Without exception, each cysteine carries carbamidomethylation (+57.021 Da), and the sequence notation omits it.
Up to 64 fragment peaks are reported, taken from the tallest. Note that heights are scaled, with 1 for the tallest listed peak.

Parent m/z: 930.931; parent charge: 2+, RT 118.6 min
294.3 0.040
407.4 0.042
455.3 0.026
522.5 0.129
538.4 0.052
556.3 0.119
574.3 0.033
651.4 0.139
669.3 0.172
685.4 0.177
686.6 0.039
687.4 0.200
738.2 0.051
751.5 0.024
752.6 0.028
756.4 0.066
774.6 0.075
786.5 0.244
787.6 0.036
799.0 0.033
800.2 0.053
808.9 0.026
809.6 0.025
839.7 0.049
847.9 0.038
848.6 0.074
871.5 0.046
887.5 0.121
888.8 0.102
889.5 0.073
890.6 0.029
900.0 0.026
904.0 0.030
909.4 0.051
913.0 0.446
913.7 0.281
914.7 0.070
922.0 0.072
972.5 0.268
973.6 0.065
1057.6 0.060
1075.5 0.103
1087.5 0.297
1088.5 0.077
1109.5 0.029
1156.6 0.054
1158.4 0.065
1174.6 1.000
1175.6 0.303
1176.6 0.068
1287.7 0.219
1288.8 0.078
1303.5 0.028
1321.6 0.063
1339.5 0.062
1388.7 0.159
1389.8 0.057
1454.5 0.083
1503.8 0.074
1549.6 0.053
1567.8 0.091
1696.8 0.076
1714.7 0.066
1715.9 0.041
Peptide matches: {"EDLDTLSDWTYDLFK": "99%"}
PTMs: none; Bond coverage: 13 of 14; Source protein: A-factor-processing enzyme (STE23, Q06010); Taxon: Saccharomyces cerevisiae; Order not shown by the fragments: E1-D2
Fragment annotation:
m/z 1174.6: y9+
m/z 1175.6: y9+ M+1
m/z 1087.5: y8+
m/z 972.5: y7+
m/z 786.5: y6+
m/z 1287.7: y10+
m/z 687.4: b6+
m/z 685.4: y5+
m/z 669.3: b6-H2O+
m/z 1388.7: y11+
m/z 522.5: y4+
m/z 556.3: b5-H2O+
m/z 1075.5: b9+
m/z 1567.8: b13+
m/z 1454.5: b12+
m/z 1288.8: y10+ M+1
m/z 1088.5: y8+ M+1
m/z 1696.8: b14-H2O+
m/z 774.6: b7+
m/z 1503.8: y12+
m/z 922.0: p-H2O++
m/z 1176.6: b10+
m/z 756.4: b7-H2O+
m/z 1714.7: b14+
m/z 973.6: y7+ M+1
m/z 1321.6: b11-H2O+
m/z 1339.5: b11+
m/z 1057.6: b9-H2O+
m/z 1389.8: y11+ M+1
m/z 1156.6: y9-H2O+
m/z 871.5: b8-H2O+
m/z 407.4: y3+
m/z 1715.9: b14+ M+1
m/z 294.3: y2+
m/z 686.6: y5+ M+1
m/z 787.6: y6+ M+1
m/z 574.3: b5+
m/z 752.6: y12++
m/z 455.3: b4-H2O+
m/z 808.9: y13++

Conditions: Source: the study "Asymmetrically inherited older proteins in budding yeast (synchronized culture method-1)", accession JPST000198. The sample derives from Saccharomyces cerevisiae. Peptides were generated by digestion with trypsin. MS used: LTQ Orbitrap. MS2 resolution: low (0.5 m/z tolerance).